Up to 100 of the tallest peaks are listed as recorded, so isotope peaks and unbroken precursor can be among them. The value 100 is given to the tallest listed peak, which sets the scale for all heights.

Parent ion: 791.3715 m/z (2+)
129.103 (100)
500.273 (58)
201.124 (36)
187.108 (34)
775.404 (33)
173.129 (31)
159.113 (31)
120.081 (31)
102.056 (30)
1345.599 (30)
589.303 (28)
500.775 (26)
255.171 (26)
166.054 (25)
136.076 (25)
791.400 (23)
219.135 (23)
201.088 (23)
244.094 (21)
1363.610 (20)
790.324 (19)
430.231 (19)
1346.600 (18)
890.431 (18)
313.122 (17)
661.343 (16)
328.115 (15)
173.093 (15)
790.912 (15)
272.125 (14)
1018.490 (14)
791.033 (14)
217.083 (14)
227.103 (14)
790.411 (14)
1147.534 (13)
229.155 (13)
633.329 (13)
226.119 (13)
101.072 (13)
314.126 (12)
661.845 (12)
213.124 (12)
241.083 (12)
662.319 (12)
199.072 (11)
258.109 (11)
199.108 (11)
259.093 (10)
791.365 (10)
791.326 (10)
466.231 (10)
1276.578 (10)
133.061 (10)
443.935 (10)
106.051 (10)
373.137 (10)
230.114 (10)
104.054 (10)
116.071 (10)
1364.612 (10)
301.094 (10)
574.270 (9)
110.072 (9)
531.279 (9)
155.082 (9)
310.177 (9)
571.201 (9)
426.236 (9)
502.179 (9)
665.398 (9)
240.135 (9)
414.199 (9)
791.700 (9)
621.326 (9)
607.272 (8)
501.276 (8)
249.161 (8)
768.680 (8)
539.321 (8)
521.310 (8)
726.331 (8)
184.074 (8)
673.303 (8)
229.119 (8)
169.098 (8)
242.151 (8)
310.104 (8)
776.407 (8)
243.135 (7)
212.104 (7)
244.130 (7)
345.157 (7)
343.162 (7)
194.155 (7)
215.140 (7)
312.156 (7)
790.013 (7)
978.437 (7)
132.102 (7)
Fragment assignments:
ion	m/z
imm(Q)	101.072
imm(E)	102.056
imm(M)	104.054
y_1	106.051
a_2	159.113
b_2-H2O	169.098
b_2	187.108
y_2-H2O	201.124
y_2	219.135
internal DQE	373.137
internal DQEE	502.179
b_5	531.279
b_10^2+	574.270
b_6	662.319
b_12-H2O^2+	673.303
b_7	775.404
b_7 M+1	776.407
b_8	890.431
b_9	1018.490
b_10	1147.534
b_11	1276.578
b_12-H2O	1345.599
b_12-H2O M+1	1346.600
b_12	1363.610
b_12 M+1	1364.612
Best candidate: SVKTDMIDQEESIS
Assignment confidence: 99%
Next best: nothing close
PTMs: none | Molecular formula: C64H108N16O28S | Calculated monoisotopic mass: 1580.7240 Da | Precursor mass error: +2.8 ppm | Share of listed intensity explained: 28% | Cleavages seen: 10 of 13 | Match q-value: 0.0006 | Organism: Mus musculus | Observed mass: 1580.728 Da | Residues the ladder does not order: S1-V2, K3-D5

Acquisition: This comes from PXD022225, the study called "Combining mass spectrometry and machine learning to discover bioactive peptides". The sample derives from Mus musculus. Sample details: material: brain; strain: C57BL/KS; genotype: Lepr db/+; health: lean control; time: age 15 weeks. The peptides were measured without protease digestion. Fragmentation: HCD.